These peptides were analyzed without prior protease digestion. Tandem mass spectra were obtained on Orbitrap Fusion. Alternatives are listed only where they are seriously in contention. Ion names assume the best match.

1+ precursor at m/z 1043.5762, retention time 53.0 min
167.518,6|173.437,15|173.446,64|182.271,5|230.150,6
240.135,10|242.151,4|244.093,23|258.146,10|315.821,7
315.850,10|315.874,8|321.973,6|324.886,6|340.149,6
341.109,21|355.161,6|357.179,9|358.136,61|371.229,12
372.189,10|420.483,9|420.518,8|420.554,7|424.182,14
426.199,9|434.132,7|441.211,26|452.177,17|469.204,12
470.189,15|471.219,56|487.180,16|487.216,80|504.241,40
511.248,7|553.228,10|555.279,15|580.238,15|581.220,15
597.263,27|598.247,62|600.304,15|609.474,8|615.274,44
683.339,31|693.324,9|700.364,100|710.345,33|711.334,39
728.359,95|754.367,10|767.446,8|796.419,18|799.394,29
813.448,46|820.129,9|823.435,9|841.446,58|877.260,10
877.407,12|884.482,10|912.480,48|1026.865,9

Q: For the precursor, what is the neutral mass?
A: 1042.569 Da, which is the difference m/z − 1.00728 multiplied by 1.

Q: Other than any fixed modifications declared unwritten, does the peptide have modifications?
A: No reportable modification.

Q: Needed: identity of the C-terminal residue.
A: The residue is leucine or isoleucine (L/I).

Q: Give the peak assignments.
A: a2 = 230.15, b2 = 258.15, internal-DQI = 357.18, internal-NDQ = 358.14, b3 = 372.19, b4-H2O = 469.20, b4-NH3 = 470.19, internal-NDQI = 471.22, internal-ENDQ = 487.18, b4 = 487.22, b5-H2O = 597.26, b5-NH3 = 598.25, b5 = 615.27, a6 = 700.36, b6-H2O = 710.35, b6-NH3 = 711.33, b6 = 728.36, a7 = 813.45, b7-H2O = 823.44, b7 = 841.45, a8 = 884.48, b8 = 912.48

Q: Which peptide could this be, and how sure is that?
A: KENDQILAI
Certainty: firm, 99%
Not ruled out: -